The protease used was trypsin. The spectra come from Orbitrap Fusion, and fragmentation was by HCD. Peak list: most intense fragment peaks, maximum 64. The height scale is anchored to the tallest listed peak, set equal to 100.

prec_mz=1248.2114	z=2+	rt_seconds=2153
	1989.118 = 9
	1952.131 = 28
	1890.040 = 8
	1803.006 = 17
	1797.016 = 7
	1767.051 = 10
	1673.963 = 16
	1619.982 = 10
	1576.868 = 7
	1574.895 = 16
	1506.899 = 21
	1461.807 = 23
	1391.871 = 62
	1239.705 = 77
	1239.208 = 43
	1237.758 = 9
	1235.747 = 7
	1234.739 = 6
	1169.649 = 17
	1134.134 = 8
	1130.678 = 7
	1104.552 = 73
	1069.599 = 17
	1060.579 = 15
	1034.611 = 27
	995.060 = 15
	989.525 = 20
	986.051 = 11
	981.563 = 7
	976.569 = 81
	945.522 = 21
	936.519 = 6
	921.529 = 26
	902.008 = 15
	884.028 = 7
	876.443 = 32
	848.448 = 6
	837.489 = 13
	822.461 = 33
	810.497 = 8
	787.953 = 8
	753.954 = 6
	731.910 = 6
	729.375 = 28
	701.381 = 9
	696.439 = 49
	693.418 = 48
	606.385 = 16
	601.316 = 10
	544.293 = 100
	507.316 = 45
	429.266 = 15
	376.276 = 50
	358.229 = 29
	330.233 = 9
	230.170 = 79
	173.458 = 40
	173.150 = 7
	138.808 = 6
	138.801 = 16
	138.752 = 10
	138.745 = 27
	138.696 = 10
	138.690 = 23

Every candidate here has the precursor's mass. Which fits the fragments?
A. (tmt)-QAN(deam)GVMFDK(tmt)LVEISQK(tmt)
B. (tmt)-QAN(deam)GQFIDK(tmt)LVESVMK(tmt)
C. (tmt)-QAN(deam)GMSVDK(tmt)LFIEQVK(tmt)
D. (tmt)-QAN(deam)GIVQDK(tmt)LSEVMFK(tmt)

Answer: B
Matching b and y ions: 9 for A, 38 for B, 9 for C and 10 for D.

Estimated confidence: 0.99
Matched peaks:
544.293 b3
976.569 y13²⁺
230.170 cleaved tag
1239.705 prec-NH3²⁺
1104.552 b8
1391.871 y8
376.276 y1
696.439 y8²⁺
693.418 y4
507.316 y2
1239.208 prec-H2O²⁺
822.461 y5
876.443 b6
358.229 b1
1952.131 y13
729.375 b5
1034.611 y7
921.529 y6
1461.807 b9
945.522 b13²⁺
1506.899 y9
989.525 b7
1803.006 b12
1069.599 y15²⁺
606.385 y3
1574.895 b10
1673.963 b11
902.008 b12²⁺
995.060 b14²⁺
1060.579 b15²⁺
429.266 b2
837.489 b11²⁺
986.051 b14-H2O²⁺
1619.982 y10
1767.051 y11
601.316 b4
1989.118 b14
330.233 a1
701.381 a5
787.953 b10²⁺
810.497 y10²⁺
1890.040 b13
884.028 y11²⁺
936.519 b13-H2O²⁺
848.448 a6
753.954 y9²⁺